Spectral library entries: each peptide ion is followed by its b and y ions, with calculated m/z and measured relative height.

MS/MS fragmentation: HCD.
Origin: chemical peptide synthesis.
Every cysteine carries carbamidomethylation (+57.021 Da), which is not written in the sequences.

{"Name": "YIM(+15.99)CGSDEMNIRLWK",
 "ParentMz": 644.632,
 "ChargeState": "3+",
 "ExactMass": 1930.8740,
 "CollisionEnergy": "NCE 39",
 "msms": [[147.113, 100, "y(1)"], [277.155, 27, "b(2)"], [424.190, 20, "b(3)"], [545.297, 20, "y(8)^2"], [602.377, 23, "y(4)"], [715.461, 38, "y(5)"], [754.853, 20, "y(12)^2"], [829.504, 68, "y(6)"], [960.545, 30, "y(7)"], [1089.587, 24, "y(8)"], [1348.668, 26, "y(11)"]]}

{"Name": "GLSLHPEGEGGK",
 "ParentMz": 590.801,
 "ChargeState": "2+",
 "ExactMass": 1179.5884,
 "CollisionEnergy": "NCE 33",
 "msms": [[147.113, 13, "y(1)"], [171.113, 12, "b(2)"], [204.134, 6, "y(2)"], [258.145, 24, "b(3)"], [261.156, 15, "y(3)"], [337.161, 1, "y(7)^2"], [371.229, 2, "b(4)"], [390.198, 3, "y(4)"], [405.691, 25, "y(8)^2"], [447.220, 11, "y(5)"], [462.233, 5, "y(9)^2"], [505.749, 20, "y(10)^2"], [508.288, 32, "b(5)"], [562.291, 3, "y(11)^2"], [576.262, 10, "y(6)"], [673.315, 100, "y(7)"], [734.383, 2, "b(7)"], [791.405, 1, "b(8)"], [810.374, 21, "y(8)"], [920.447, 4, "b(9)"], [923.458, 5, "y(9)"], [977.469, 2, "b(10)"], [1010.490, 9, "y(10)"], [1034.490, 3, "b(11)"]]}

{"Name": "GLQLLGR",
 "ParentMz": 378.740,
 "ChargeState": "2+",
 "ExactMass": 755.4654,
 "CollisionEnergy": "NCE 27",
 "msms": [[171.113, 30, "b(2)"], [175.119, 9, "y(1)"], [232.140, 42, "y(2)"], [293.687, 3, "y(5)^2"], [299.171, 22, "b(3)"], [345.224, 53, "y(3)"], [350.229, 1, "y(6)^2"], [412.255, 4, "b(4)"], [458.309, 96, "y(4)"], [586.367, 100, "y(5)"]]}

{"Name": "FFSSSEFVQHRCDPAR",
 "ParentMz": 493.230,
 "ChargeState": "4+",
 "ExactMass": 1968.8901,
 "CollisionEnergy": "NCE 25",
 "msms": [[175.119, 1, "y(1)"], [295.144, 8, "b(2)"], [343.209, 9, "y(3)"], [387.687, 2, "y(6)^2"], [429.212, 2, "y(10)^3"], [456.217, 4, "y(7)^2"], [472.226, 1, "y(11)^3"], [501.237, 11, "y(12)^3"], [520.246, 8, "y(8)^2"], [530.248, 12, "y(13)^3"], [559.258, 100, "y(14)^3"], [569.780, 9, "y(9)^2"], [608.281, 27, "y(15)^3"], [643.315, 14, "y(10)^2"], [707.836, 9, "y(11)^2"], [751.352, 22, "y(12)^2"], [794.868, 10, "y(13)^2"], [838.384, 6, "y(14)^2"]]}

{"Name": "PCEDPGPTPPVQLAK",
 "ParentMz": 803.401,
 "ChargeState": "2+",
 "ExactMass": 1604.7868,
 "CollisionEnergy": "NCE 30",
 "msms": [[147.113, 12, "y(1)"], [218.150, 13, "y(2)"], [258.091, 48, "b(2)"], [331.234, 8, "y(3)"], [387.133, 24, "b(3)"], [459.293, 10, "y(4)"], [475.787, 2, "y(9)^2"], [502.160, 100, "b(4)"], [552.824, 9, "y(11)^2"], [599.213, 4, "b(5)"], [610.338, 2, "y(12)^2"], [655.414, 5, "y(6)"], [656.234, 10, "b(6)"], [752.466, 65, "y(7)"], [853.514, 3, "y(8)"], [854.335, 23, "b(8)"], [950.567, 14, "y(9)"], [1007.588, 11, "y(10)"], [1104.641, 75, "y(11)"], [1147.509, 3, "b(11)"], [1219.668, 8, "y(12)"], [1275.567, 2, "b(12)"], [1348.711, 6, "y(13)"], [1508.741, 2, "y(14)"]]}

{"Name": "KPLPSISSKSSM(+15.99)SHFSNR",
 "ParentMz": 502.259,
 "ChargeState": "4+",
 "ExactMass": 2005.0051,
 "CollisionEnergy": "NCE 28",
 "msms": [[175.119, 10, "y(1)"], [226.155, 6, "b(2)"], [339.239, 4, "b(3)"], [376.194, 8, "y(3)"], [428.531, 7, "y(11)^3"], [457.542, 4, "y(12)^3"], [495.237, 10, "y(13)^3"], [523.324, 7, "b(5)"], [524.247, 7, "y(14)^3"], [534.730, 22, "y(9)^2"], [556.598, 100, "y(15)^3"], [594.293, 17, "y(16)^3"], [598.777, 8, "y(10)^2"], [611.305, 5, "b(17)^3"], [626.644, 37, "y(17)^3"], [630.337, 5, "b(12)^2"], [636.408, 5, "b(6)"], [642.294, 17, "y(11)^2"], [660.321, 7, "y(5)"], [685.810, 21, "y(12)^2"], [742.352, 12, "y(13)^2"], [785.868, 9, "y(14)^2"], [834.394, 61, "y(15)^2"], [1068.453, 5, "y(9)"]]}